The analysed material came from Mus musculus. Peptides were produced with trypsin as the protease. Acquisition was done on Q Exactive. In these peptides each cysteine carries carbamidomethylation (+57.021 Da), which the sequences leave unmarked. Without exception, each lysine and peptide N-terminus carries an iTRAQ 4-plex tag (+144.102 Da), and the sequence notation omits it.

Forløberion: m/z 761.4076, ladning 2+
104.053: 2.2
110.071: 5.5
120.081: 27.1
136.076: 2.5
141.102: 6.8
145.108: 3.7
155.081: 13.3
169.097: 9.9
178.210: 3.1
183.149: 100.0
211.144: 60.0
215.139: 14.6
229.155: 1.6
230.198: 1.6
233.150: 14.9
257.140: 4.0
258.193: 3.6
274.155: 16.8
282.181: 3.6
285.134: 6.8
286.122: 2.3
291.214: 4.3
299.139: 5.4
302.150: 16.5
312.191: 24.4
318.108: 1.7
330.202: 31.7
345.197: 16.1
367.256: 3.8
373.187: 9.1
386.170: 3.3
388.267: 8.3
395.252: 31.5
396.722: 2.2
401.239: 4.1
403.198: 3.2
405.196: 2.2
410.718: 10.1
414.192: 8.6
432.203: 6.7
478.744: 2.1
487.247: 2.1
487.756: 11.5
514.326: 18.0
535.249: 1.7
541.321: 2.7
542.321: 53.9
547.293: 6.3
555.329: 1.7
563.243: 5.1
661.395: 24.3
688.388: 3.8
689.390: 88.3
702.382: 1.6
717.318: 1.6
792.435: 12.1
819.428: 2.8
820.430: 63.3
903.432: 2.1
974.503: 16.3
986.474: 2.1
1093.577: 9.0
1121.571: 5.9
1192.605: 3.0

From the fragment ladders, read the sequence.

The precursor at m/z 761.4076 with charge 2+ has a neutral mass of 1520.801 Da.

The y ladder begins at 19.018 (water plus a proton) and is read from the C-terminus:
y2 233.150: +214.132 = possibly L/I + T
y3 330.202: +97.052 = P
y4 401.239: +71.037 = A
y(n) 702.382: +301.143 = residues not identified by this step
Mass difference, last y ion to MH+: 819.43 = residues not identified by this step

With a proton (1.007) as the starting point, the b ladder from the N-terminus reads:
b1 258.193: +257.186 = L/I with the terminal +144.10
b2 395.252: +137.059 = H
b3 542.321: +147.069 = F
b4 689.390: +147.069 = F
b5 820.430: +131.040 = M
b7 974.503: +154.073 = possibly G + P
b8 1121.571: +147.068 = F
b9 1192.605: +71.034 = A
Subtract the last b ion from the whole peptide (MH+, less water): 311.19 = residues not identified by this step

So far the sequence reads LHFFM[154.073 Da]FAP[214.132 Da], with masses in place of the unread parts. L stands for leucine or isoleucine, which have the same mass.

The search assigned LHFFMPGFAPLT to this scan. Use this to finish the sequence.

PG accounts for the 154.073 gap (calc. 154.074).
LT accounts for the 214.132 gap (calc. 214.132).
Its calculated mass is 1520.797 Da, and the precursor gives 1520.801.

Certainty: very strong, 99%
Peaks accounted for:
- int. PL-CO, 183.149
- b4, 689.390
- b5, 820.430
- int. PL, 211.144
- b3, 542.321
- y3, 330.202
- b2, 395.252
- immonium F, 120.081
- y3-H2O, 312.191
- a4, 661.395
- a3, 514.326
- int. PGF, 302.150
- b7, 974.503
- y2, 233.150
- y2-H2O, 215.139
- int. PG, 155.081
- a5, 792.435
- b7 2+, 487.756
- int. AP, 169.097
- int. PGFA, 373.187
- a8, 1093.577
- int. AP-CO, 141.102
- int. HF, 285.134
- int. HFF, 432.203
- b8, 1121.571
- immonium H, 110.071
- int. HFFM, 563.243
- y4, 401.239
- int. HF-CO, 257.140
- a2, 367.256
- tag ion, 145.108
- b1, 258.193
- int. APL, 282.181
- b9, 1192.605
- int. MPG, 286.122
- immonium M, 104.053
- a1, 230.198
- y7, 702.382